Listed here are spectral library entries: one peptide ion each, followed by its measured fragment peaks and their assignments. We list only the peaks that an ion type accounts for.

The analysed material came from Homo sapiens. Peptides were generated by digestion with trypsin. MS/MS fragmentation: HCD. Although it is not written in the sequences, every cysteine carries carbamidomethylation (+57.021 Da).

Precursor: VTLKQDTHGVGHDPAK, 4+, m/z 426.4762
(101.071 6) imm(Q)
(110.071 46) imm(H)
(129.102 100) y1-H2O
(130.086 26) y1-NH3
(141.102 7) internal PA-CO
(147.112 35) y1
(158.105 4) y3 2+
(167.092 4) internal HG-CO
(169.097 10) internal PA
(173.128 23) a2
(183.112 5) b2-H2O
(187.144 32) internal TL-CO
(195.087 5) internal HG
(200.139 3) y2-H2O
(201.123 13) b2
(215.138 5) internal TL
(218.149 17) y2
(239.113 7) internal TH
(242.186 7) internal LK
(253.092 4) internal HD
(296.196 3) b3-H2O
(306.490 5) y9 3+
(310.114 6) internal GHD
(315.202 72) y3
(340.173 10) y10 3+
(372.187 4) internal KQD
(390.702 6) y8 2+
(430.228 8) y4
(459.232 4) y9 2+
(463.568 6) b13 3+
(463.901 11) y13 3+
(501.594 4) y14 3+
(509.756 5) y10 2+
(535.277 5) y15 3+
(568.805 4) b11 2+
(622.293 6) y12-H2O 2+
(624.308 7) y6
(631.299 6) y12 2+
(685.386 7) b6
(694.849 4) b13 2+
(695.347 9) y13 2+
(780.398 7) y8
ID confidence: 99%

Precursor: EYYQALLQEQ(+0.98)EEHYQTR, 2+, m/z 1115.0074
(110.071 13) imm(H)
(136.075 44) imm(Y)
(265.118 28) a2
(275.102 12) b2-H2O
(276.166 17) y2
(292.129 40) internal YQ
(293.111 33) b2
(363.167 19) internal YQA
(404.225 27) y3
(438.167 20) b3-H2O
(455.192 19) internal YYQ
(456.179 14) b3
(566.224 22) b4-H2O
(567.290 51) y4
(584.234 16) b4
(637.259 48) b5-H2O
(655.270 58) b5
(704.346 56) y5
(750.343 17) b6-H2O
(768.354 42) b6
(779.367 20) y12-NH3 2+
(823.399 19) y13 2+
(833.390 31) y6
(878.911 16) y14-NH3 2+
(881.441 23) b7
(887.427 15) y14 2+
(962.430 32) y7
(968.956 27) y15 2+
(1091.474 49) y8
(1220.519 76) y9
(1330.558 24) y10-H2O
(1331.555 30) y10-NH3
(1348.572 100) y10
(1461.661 99) y11
(1574.741 47) y12
(1645.782 36) y13
ID confidence: 99%

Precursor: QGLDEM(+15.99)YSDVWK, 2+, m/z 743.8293
(129.103 100) y1-H2O
(130.086 55) y1-NH3
(136.076 60) imm(Y)
(147.113 83) y1
(158.092 12) a2
(159.092 73) imm(W)
(168.077 30) b2-H2O
(186.087 54) b2
(245.077 30) internal DE
(281.159 11) b3-H2O
(282.145 44) b3-NH3
(299.171 10) b3
(333.191 98) y2
(366.131 11) internal YSD
(396.187 20) b4-H2O
(397.174 20) b4-NH3
(432.260 39) y3
(547.286 15) y4
(634.318 44) y5
(797.380 39) y6
(880.414 13) y7-CH4SO
(1037.381 12) b9-H2O
ID confidence: 99%

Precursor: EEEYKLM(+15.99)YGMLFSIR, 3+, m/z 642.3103
(120.081 11) imm(F)
(136.075 46) imm(Y)
(175.119 11) y1
(231.097 15) a2
(241.081 22) b2-H2O
(259.092 8) b2
(288.201 5) y2
(292.165 7) internal YK
(370.123 10) b3-H2O
(375.234 39) y3
(461.203 10) b7-H2O 2+
(522.303 100) y4
(533.187 6) b4-H2O
(571.245 4) b9-H2O 2+
(635.386 74) y5
(655.864 5) y11-CH4SO 2+
(661.284 8) b5-H2O
(687.865 16) y11 2+
(737.399 5) y12-CH4SO 2+
(766.425 27) y6
(769.398 13) y12 2+
(774.366 21) b6-H2O
(823.446 29) y7
(824.915 7) y13-H2O 2+
(833.918 11) y13 2+
(921.399 18) b7-H2O
(986.512 24) y8
(1069.545 7) y9-CH4SO
(1133.548 8) y9
(1141.484 9) b9-H2O
(1182.626 6) y10-CH4SO
(1246.636 9) y10
(1272.518 6) b10-H2O
ID confidence: 99%